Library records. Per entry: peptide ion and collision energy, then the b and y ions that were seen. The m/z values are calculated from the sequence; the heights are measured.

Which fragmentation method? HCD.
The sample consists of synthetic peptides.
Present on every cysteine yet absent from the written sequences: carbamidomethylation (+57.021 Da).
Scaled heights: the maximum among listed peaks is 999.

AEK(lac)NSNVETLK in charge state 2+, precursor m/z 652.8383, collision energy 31
147.11	538	y1
201.09	429	b2
260.20	330	y2
361.24	427	y3
401.20	461	b3
408.20	5	b7++
490.29	371	y4
552.80	408	y9++
589.36	164	y5
602.28	47	b5
617.32	10	y10++
703.40	213	y6
716.32	29	b6
790.43	699	y7
815.39	32	b7
904.47	999	y8
944.43	6	b8
1104.59	633	y9
1233.63	4	y10

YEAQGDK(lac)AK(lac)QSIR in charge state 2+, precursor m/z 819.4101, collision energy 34
175.12	312	y1
288.20	55	y2
293.11	671	b2
364.15	175	b3
375.24	260	y3
492.21	20	b4
503.29	293	y4
673.36	32	y11++
703.41	296	y5
774.45	455	y6
974.56	425	y7
1089.59	198	y8
1146.61	999	y9
1274.67	194	y10
1345.71	287	y11

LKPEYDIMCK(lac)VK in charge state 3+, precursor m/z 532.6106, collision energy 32
147.11	572	y1
223.65	52	y3++
242.19	309	b2
246.18	188	y2
373.69	234	b6++
430.23	42	b7++
446.30	999	y3
495.75	45	b8++
631.34	69	b5
725.36	19	b11++
746.37	852	b6
859.46	525	b7
990.50	145	b8

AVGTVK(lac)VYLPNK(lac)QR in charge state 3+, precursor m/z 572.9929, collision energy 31
171.11	228	b2
175.12	480	y1
228.13	52	b3
252.15	35	y3++
303.18	90	y2
309.17	19	y4++
329.18	51	b4
357.70	385	y5++
364.22	18	b7++
502.29	6	b9++
503.29	91	y3
545.31	38	y8++
617.34	148	y4
628.37	791	b6
645.36	31	y9++
714.39	999	y5
727.43	89	b7
823.47	2	y13++
827.47	180	y6
890.50	35	b8
990.54	88	y7
1003.58	2	b9
1089.61	35	y8

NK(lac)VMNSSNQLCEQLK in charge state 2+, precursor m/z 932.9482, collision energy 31
147.11	147	y1
260.20	57	y2
315.17	999	b2
388.26	17	y3
414.23	319	b3
417.19	8	b7++
459.74	37	y7++
516.76	42	y8++
517.30	66	y4
538.25	33	b9++
545.28	148	b4
603.79	33	y10++
659.32	3	b5
674.80	34	b11++
677.33	33	y5
746.35	90	b6
775.87	19	y13++
833.38	33	b7
918.47	21	y7
947.43	3	b8
1075.48	9	b9
1188.57	8	b10
1206.58	8	y10

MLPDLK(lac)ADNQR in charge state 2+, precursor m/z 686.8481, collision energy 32
175.12	841	y1
245.13	258	b2
303.18	34	y2
342.18	92	b3
417.22	228	y3
457.21	29	b4
458.75	135	y7++
516.26	14	y8++
532.25	137	y4
564.79	999	y9++
603.28	501	y5
770.41	15	b6
803.40	325	y6
916.48	393	y7
956.48	22	b8
1031.51	101	y8
1070.52	18	b9
1128.56	355	y9

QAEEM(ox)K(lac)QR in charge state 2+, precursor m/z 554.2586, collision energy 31
175.12	999	y1
200.10	321	b2
303.18	794	y2
325.67	172	y4++
329.15	91	b3
390.19	40	y5++
454.71	13	y6++
458.19	11	b4
503.29	717	y3
605.22	18	b5
650.33	538	y4
779.37	282	y5
908.41	475	y6
933.40	5	b7
979.45	178	y7

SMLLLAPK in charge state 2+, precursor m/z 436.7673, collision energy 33
147.11	170	y1
219.08	369	b2
244.17	999	y2
315.20	324	y3
332.16	118	b3
428.29	180	y4
541.37	229	y5
654.45	318	y6

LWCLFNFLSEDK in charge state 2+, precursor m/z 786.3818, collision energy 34
147.11	829	y1
262.14	231	y2
300.17	944	b2
391.18	175	y3
460.20	662	b3
478.21	520	y4
591.30	532	y5
738.37	643	y6
852.41	360	y7
999.48	836	y8
1112.56	699	y9
1272.59	999	y10